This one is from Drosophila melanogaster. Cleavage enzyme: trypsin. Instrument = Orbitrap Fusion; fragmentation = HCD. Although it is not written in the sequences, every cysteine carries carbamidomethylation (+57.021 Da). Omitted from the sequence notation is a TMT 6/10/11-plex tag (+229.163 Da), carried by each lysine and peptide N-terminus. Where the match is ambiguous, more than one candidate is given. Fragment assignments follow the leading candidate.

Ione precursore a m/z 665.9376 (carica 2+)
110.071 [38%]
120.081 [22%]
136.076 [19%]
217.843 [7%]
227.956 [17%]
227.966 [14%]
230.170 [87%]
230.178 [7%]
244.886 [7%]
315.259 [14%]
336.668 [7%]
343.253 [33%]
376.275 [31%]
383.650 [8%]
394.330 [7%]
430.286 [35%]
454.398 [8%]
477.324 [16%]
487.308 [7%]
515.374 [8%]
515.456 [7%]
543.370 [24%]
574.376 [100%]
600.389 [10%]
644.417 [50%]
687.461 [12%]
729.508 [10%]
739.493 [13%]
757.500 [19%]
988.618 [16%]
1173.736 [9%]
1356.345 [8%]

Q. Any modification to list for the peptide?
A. No modifications to list.

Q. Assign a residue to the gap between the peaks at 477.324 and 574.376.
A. The two peaks differ by 97.052; this matches proline (P), residue mass 97.053.

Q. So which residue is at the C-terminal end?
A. The residue is lysine (K).

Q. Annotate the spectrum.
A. 574.376 is y(3); 230.170 is whole tag; 644.417 is b(4); 430.286 is b(2); 343.253 is b(1); 376.275 is y(1); 543.370 is b(3); 757.500 is b(5); 477.324 is y(2); 988.618 is y(7); 315.259 is a(1); 739.493 is b(5)-H2O; 687.461 is y(4); 729.508 is a(5); 515.374 is a(3)

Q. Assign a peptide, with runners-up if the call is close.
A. LSITIPTK [0.99]

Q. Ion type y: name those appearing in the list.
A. y1, y2, y3, y4 and y7.